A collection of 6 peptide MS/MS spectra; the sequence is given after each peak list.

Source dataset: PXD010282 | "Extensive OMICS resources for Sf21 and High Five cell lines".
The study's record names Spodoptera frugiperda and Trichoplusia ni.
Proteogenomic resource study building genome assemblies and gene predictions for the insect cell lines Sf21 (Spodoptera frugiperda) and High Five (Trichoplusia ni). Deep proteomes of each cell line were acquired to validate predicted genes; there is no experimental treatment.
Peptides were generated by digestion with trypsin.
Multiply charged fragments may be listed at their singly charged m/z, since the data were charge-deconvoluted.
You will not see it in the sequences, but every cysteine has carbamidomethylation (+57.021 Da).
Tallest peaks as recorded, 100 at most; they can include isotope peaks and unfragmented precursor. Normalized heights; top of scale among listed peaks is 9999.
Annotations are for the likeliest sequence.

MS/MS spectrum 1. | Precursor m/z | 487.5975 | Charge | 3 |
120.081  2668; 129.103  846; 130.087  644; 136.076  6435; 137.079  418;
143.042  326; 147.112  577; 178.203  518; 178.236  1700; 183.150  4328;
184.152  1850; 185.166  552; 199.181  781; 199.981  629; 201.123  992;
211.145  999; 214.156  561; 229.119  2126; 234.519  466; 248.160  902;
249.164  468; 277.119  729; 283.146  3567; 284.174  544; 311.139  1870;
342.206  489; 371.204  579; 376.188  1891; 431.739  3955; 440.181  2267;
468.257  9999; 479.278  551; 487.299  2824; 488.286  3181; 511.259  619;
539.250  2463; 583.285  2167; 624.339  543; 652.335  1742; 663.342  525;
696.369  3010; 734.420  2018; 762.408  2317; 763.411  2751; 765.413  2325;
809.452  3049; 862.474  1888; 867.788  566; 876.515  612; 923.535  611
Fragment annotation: 147.112 = y1 | 284.174 = y2 | 371.204 = y3 | 468.257 = y4 | 583.285 = y5 | 696.369 = y6 | 809.452 = y7 | 311.139 = b2 | 440.181 = b3 | 539.250 = b4 | 652.335 = b5 | 765.413 = b6 | 129.103 = y1-H2O | 130.087 = y1-NH3 | 283.146 = a2 | 511.259 = a4 | 624.339 = a5 | 201.123 = int EV-CO | 229.119 = int EV | 277.119 = int FE | 342.206 = int EVI | 376.188 = int FEV | 120.081 = immonium F | 136.076 = immonium Y | 137.079 = immonium Y+i
Possible identities:
#1 YFEVILIDPSHK [99%]
Modified residues: none; Precursor mass error: -0.3 ppm; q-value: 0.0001; From protein: Ribosomal protein L15 (LOC113505787, A0A7E5WU94); Protein's organism: Trichoplusia ni; Neutral mass: 1459.771 Da

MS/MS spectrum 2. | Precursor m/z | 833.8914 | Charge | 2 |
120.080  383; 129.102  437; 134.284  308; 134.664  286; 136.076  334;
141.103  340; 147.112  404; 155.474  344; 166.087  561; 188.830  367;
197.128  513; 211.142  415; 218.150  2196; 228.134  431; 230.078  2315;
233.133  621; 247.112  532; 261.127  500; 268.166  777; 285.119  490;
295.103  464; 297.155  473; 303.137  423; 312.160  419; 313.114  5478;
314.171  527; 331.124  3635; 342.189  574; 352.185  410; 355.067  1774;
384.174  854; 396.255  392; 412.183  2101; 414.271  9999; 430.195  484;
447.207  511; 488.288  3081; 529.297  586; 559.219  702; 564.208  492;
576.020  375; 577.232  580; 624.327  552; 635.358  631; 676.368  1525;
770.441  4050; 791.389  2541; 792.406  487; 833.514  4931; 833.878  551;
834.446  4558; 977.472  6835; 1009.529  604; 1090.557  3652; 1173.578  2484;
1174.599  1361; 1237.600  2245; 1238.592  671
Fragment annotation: 147.112 = y1 | 218.150 = y2 | 414.271 = y4 | 529.297 = y5 | 676.368 = y6 | 791.389 = y7 | 977.472 = y8 | 1090.557 = y9 | 1237.600 = y10 | 230.078 = b2 | 331.124 = b3 | 430.195 = b4 | 577.232 = b5 | 129.102 = y1-H2O | 313.114 = b3-H2O | 412.183 = b4-H2O | 559.219 = b5-H2O | 197.128 = int PV | 233.133 = int M(ox)I-CO | 247.112 = int VM(ox) | 261.127 = int M(ox)I | 268.166 = int PVA | 447.207 = int M(ox)IW | 564.208 = int WDFD | 120.080 = immonium F
Possible identities:
#1 DNTVM(ox)IWDFDPVAK [99%]
Modified residues: oxidation on M5; Precursor mass error: -1.6 ppm; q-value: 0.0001; Neutral mass: 1665.768 Da

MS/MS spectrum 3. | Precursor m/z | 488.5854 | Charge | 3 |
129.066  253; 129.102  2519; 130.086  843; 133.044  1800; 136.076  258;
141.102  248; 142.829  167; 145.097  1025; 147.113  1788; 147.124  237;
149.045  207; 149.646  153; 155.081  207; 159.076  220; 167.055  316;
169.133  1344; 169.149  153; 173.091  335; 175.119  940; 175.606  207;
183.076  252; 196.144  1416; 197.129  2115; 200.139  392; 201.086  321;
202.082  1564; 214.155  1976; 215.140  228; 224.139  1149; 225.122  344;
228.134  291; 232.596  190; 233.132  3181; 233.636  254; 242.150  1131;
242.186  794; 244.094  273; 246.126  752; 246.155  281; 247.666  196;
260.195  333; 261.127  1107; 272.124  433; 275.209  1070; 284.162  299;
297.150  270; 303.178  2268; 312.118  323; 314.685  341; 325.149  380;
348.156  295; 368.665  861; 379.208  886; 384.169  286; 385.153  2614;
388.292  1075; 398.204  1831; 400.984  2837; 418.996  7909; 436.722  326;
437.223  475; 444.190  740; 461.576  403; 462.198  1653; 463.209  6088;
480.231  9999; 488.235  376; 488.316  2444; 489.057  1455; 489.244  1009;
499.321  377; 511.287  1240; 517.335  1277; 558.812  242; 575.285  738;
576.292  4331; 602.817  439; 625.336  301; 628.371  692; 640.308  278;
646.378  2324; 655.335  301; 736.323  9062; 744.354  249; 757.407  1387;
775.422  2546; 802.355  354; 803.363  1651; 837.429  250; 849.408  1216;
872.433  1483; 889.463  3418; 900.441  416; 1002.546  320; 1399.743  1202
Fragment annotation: 147.113 = y1 | 275.209 = y2 | 388.292 = y3 | 517.335 = y4 | 646.378 = y5 | 775.422 = y6 | 889.463 = y7 | 1002.546 = y8 | 261.127 = b2 | 348.156 = b3 | 462.198 = b4 | 575.285 = b5 | 129.102 = y1-H2O | 130.086 = y1-NH3 | 499.321 = y4-H2O | 628.371 = y5-H2O | 314.685 = y5-H2O^2 | 757.407 = y6-H2O | 379.208 = y6-H2O^2 | 872.433 = y7-NH3 | 436.722 = y7-NH3^2 | 197.129 = b2-CH4SO | 284.162 = b3-CH4SO | 398.204 = b4-CH4SO | 444.190 = b4-H2O | 511.287 = b5-CH4SO | 233.132 = a2
Possible identities:
#1 M(ox)LSNINEEELKK [99%]
Modified residues: oxidation on M1; Precursor mass error: +0.4 ppm; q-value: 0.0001; Neutral mass: 1462.734 Da

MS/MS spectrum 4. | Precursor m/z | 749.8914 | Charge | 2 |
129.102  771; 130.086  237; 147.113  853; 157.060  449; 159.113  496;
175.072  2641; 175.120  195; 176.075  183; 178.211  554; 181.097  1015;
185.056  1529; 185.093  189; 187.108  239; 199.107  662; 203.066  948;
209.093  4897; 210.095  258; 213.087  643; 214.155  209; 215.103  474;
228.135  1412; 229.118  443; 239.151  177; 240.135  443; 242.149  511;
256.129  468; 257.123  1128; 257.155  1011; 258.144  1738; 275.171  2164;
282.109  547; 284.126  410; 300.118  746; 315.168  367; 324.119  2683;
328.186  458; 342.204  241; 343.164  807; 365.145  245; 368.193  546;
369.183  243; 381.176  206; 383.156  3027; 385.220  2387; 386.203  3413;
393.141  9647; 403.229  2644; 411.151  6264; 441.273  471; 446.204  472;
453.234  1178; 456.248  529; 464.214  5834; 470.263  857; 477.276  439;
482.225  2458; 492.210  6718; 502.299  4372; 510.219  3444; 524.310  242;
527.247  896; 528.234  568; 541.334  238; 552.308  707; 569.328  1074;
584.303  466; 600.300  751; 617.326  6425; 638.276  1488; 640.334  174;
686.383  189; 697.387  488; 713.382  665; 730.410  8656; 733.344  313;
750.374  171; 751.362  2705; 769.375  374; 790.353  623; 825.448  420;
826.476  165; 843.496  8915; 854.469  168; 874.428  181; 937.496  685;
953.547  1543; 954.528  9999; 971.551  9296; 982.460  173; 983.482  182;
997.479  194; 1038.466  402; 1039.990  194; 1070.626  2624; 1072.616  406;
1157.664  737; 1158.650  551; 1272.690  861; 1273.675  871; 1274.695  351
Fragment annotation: 147.113 = y1 | 275.171 = y2 | 403.229 = y3 | 502.299 = y4 | 617.326 = y5 | 730.410 = y6 | 843.496 = y7 | 971.551 = y8 | 1070.626 = y9 | 1157.664 = y10 | 1272.690 = y11 | 528.234 = b5 | 769.375 = b7 | 997.479 = b9 | 129.102 = y1-H2O | 130.086 = y1-NH3 | 258.144 = y2-NH3 | 385.220 = y3-H2O | 386.203 = y3-NH3 | 600.300 = y5-NH3 | 713.382 = y6-NH3 | 826.476 = y7-NH3 | 953.547 = y8-H2O | 954.528 = y8-NH3 | 477.276 = y8-H2O^2 | 209.093 = b2-H2O | 324.119 = b3-H2O | 411.151 = b4-H2O | 510.219 = b5-H2O | 638.276 = b6-H2O | 199.107 = a2 | 159.113 = int SV-CO | 175.072 = int DS-CO | 185.056 = int DS-H2O | 185.093 = int PD-CO | 187.108 = int SV | 203.066 = int DS | 213.087 = int PD | 214.155 = int QL-CO | 215.103 = int DV | 228.135 = int VQ | 229.118 = int LD | 242.149 = int QL | 257.123 = int QQ | 282.109 = int PDS-H2O | 300.118 = int PDS | 315.168 = int SVQ | 328.186 = int LDV | 342.204 = int LLD | 343.164 = int DVQ | 441.273 = int LLDV | 456.248 = int LDVQ | 470.263 = int QLLD | 527.247 = int PDSVQ | 640.334 = int PDSVQL | 176.075 = int DS-CO+i | 210.095 = b2-H2O+i
Possible identities:
#1 EPDSVQLLDVQQK [99%]
Modified residues: none; Precursor mass error: +0.5 ppm; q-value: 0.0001; From protein: Coatomer subunit alpha (LOC113495443, A0A7E5VNQ1); Protein's organism: Trichoplusia ni; Neutral mass: 1497.768 Da

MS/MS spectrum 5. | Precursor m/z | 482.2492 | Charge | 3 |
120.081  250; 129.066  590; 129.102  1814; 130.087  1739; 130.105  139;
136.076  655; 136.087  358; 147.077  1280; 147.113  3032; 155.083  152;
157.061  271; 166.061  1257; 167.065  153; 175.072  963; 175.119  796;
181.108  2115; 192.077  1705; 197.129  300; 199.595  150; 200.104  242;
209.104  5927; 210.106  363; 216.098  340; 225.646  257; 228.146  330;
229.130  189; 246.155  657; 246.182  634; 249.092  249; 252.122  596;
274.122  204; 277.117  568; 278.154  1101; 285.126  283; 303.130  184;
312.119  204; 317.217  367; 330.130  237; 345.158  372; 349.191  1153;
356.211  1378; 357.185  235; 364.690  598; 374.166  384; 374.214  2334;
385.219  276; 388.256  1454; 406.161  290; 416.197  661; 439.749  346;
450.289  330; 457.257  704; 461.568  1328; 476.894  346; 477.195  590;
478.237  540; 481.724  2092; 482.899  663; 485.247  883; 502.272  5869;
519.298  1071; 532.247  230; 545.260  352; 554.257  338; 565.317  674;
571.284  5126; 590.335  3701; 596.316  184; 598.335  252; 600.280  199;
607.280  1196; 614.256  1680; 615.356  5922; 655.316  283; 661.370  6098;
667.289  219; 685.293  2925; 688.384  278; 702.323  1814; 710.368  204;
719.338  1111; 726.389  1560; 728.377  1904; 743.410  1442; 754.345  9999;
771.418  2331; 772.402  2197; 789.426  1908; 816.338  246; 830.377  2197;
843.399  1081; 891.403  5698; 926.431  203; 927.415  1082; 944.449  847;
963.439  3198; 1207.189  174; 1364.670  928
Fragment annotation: 175.119 = y1 | 246.155 = y2 | 374.214 = y3 | 502.272 = y4 | 615.356 = y5 | 743.410 = y6 | 385.219 = b3 | 571.284 = b5 | 702.323 = b6 | 830.377 = b7 | 228.146 = y2-H2O | 229.130 = y2-NH3 | 357.185 = y3-NH3 | 485.247 = y4-NH3 | 598.335 = y5-NH3 | 726.389 = y6-NH3 | 120.081 = b2-H2O^2 | 554.257 = b5-NH3 | 685.293 = b6-NH3 | 926.431 = b8-NH3
Possible identities:
#1 KQQADMQLQQAR [99%]
Modified residues: none; Precursor mass error: +0.4 ppm; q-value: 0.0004; From protein: Stromal interaction molecule homolog isoform X1 (LOC113499829, A0A7E5W7H6); Protein's organism: Trichoplusia ni; Neutral mass: 1443.726 Da

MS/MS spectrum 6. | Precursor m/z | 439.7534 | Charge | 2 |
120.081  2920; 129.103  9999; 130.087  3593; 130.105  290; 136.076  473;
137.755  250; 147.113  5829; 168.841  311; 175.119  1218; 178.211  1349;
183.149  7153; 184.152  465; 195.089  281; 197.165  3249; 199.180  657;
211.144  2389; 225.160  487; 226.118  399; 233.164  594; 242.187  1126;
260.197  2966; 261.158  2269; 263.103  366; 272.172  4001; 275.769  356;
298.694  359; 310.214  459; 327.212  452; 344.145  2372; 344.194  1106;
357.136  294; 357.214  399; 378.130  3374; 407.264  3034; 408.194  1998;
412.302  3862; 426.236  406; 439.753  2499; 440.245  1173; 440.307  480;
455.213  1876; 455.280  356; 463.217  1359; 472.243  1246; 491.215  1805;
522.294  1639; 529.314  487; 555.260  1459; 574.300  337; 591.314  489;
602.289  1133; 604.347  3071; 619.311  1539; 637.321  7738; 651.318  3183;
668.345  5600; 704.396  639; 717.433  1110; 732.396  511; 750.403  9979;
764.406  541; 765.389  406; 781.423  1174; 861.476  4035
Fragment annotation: 147.113 = y1 | 260.197 = y2 | 407.264 = y3 | 522.294 = y4 | 637.321 = y5 | 750.403 = y6 | 242.187 = b2 | 357.214 = b3 | 472.243 = b4 | 619.311 = b5 | 732.396 = b6 | 129.103 = y1-H2O | 130.087 = y1-NH3 | 225.160 = b2-NH3 | 455.213 = b4-NH3 | 602.289 = b5-NH3 | 591.314 = a5 | 704.396 = a6 | 439.753 = p^2 | 344.145 = int IDD | 378.130 = int DDF | 491.215 = int IDDF | 120.081 = immonium F | 130.105 = y1-H2O+i
Possible identities:
#1 KIDDFLK [99%]
Modified residues: none; Precursor mass error: +1.5 ppm; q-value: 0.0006; Neutral mass: 877.492 Da